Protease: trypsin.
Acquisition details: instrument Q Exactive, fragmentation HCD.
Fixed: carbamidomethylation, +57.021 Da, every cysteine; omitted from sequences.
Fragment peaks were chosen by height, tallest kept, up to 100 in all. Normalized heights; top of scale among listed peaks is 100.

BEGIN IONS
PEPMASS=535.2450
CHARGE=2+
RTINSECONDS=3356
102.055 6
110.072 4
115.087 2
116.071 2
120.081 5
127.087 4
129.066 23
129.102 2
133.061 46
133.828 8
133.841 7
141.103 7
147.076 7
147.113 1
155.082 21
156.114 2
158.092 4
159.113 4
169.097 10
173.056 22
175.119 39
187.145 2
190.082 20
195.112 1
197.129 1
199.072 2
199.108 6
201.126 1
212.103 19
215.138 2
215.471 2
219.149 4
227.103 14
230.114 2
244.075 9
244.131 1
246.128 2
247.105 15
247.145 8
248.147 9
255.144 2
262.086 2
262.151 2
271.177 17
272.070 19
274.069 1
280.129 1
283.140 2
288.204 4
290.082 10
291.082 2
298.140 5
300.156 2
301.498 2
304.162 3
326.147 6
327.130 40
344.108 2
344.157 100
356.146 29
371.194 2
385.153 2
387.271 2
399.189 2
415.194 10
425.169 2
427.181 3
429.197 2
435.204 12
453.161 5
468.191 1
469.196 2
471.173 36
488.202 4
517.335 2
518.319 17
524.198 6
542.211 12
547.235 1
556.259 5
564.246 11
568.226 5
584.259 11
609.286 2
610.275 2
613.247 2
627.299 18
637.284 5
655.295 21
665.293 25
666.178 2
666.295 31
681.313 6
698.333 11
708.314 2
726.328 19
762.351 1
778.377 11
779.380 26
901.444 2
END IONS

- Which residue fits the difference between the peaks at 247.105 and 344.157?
  The gap amounts to 97.052; the matching residue is proline (P) at residue mass 97.053.

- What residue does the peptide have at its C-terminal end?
  Asparagine, i.e. N.

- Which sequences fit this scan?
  {"APEEDLAPGGN": "99%"}

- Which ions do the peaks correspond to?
  imm E at 102.055 | y1 at 133.061 | a2 at 141.103 | b2 at 169.097 | y2-NH3 at 173.056 | y2 at 190.082 | PGG internal at 212.103 | y3 at 247.105 | b3-H2O at 280.129 | APGG internal at 283.140 | b3 at 298.140 | DLA internal at 300.156 | y4-H2O at 326.147 | y4-NH3 at 327.130 | y4 at 344.157 | PEE internal at 356.146 | a4 at 399.189 | y5 at 415.194 | b4 at 427.181 | EDLA internal at 429.197 | PEED internal at 471.173 | b5-H2O at 524.198 | b5 at 542.211 | PEEDL internal at 584.259 | a6 at 627.299 | b6-H2O at 637.284 | b6 at 655.295 | a7 at 698.333 | b7-H2O at 708.314 | b7 at 726.328